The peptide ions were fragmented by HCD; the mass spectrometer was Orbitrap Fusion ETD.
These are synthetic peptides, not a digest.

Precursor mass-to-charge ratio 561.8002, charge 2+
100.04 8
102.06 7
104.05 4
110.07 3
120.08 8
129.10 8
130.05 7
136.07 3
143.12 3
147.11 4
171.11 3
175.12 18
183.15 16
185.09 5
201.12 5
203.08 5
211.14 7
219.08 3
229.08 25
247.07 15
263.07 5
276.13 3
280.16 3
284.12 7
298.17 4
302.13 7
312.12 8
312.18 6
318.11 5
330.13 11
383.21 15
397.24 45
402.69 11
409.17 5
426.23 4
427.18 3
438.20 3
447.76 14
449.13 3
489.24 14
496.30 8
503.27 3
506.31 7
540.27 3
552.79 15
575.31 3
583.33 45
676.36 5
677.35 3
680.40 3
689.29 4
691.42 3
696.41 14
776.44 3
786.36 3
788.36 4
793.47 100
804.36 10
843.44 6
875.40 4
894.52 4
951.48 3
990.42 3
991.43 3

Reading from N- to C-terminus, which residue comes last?
Arginine [R].

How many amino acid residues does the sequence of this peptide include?
It contains 10 residues.

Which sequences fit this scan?
1. [Acetyl]-GETPISIAHR, probability 85%

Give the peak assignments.
100.04 [b1] | 102.06 [immonium E] | 110.07 [immonium H] | 175.12 [y1] | 183.15 [internal PI-CO] | 201.12 [internal IS] | 211.14 [internal PI] | 229.08 [b2] | 280.16 [internal PIS-H2O] | 298.17 [internal PIS] | 302.13 [a3] | 312.12 [b3-H2O] | 312.18 [y2] | 330.13 [b3] | 383.21 [y3] | 397.24 [y7²⁺] | 409.17 [b4-H2O] | 427.18 [b4] | 447.76 [y8²⁺] | 496.30 [y4] | 503.27 [y9-H2O²⁺] | 540.27 [b5] | 552.79 [precursor-H2O²⁺] | 583.33 [y5] | 696.41 [y6] | 776.44 [y7-NH3] | 793.47 [y7] | 894.52 [y8]